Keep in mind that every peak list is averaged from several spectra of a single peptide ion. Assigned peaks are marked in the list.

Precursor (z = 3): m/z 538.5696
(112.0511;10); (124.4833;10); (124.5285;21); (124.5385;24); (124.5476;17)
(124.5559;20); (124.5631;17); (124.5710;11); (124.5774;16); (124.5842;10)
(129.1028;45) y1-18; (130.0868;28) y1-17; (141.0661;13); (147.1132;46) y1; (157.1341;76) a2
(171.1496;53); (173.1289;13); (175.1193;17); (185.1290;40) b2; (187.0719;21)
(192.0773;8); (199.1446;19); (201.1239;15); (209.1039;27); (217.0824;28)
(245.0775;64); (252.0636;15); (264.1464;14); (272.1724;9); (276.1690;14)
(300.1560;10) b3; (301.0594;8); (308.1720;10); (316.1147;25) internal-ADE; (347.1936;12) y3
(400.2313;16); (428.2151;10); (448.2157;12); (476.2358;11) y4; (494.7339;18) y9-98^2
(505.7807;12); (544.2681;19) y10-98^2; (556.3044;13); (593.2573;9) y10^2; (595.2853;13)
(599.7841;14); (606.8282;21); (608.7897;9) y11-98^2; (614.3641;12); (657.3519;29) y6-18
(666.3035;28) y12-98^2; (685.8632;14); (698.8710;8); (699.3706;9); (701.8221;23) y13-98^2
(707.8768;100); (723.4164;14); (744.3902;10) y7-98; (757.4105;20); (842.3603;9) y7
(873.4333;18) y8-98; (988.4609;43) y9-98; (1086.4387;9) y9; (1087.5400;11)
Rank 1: LADEVDES(ph)AKEAEK
Estimated confidence: confident
Modified residues: phosphorylation on S8; Calculated monoisotopic mass: 1612.6869 Da; Matched intensity: 39%; Cleavages seen: 8 of 13; Species: Escherichia coli; Residues the ladder does not order: L1-A2, D6-E7, S8-K10, A12-E13

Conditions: Sample origin: Escherichia coli. The peptide ions were fragmented by HCD.